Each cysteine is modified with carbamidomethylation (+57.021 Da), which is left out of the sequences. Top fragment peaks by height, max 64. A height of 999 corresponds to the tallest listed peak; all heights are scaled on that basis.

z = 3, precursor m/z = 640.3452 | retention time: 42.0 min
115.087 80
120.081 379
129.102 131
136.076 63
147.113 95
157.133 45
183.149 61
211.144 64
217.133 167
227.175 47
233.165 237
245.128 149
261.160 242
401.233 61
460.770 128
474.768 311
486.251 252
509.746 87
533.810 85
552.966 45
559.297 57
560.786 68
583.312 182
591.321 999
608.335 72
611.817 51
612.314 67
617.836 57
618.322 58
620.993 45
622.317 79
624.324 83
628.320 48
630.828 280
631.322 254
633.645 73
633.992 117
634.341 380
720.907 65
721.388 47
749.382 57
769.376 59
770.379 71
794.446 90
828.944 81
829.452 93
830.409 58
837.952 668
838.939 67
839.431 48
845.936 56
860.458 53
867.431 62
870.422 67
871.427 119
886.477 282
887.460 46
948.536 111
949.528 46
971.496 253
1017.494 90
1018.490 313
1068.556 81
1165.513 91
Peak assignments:
147.113 → y1
971.496 → y8
486.251 → y8^2
720.907 → y12^2
837.952 → y14^2
886.477 → y15^2
591.321 → y15^3
245.128 → b2
948.536 → b8
474.768 → b8^2
624.324 → b11^2
830.409 → b14^2
129.102 → y1-H2O
770.379 → y6-NH3
828.944 → y14-H2O^2
217.133 → a2
634.341 → p-H2O^3
233.165 → internal FL-CO
261.160 → internal FL
120.081 → imm(F)
829.452 → y14-H2O^2+i
Assignment: FPSFLRTVPSDFHQIK
Assignment confidence: 0.99
Modified residues: none
Explained intensity: 58%
Precursor neutral mass: 1918.014 Da
Order not fixed by the main ion series: S3-F4, L5-V8, P9-D11, F12-Q14

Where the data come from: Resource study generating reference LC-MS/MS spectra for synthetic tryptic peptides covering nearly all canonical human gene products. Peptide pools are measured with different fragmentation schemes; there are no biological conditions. Recorded for this sample: run type: standard. Peptide fragmentation: HCD. The sample consists of synthetic peptides.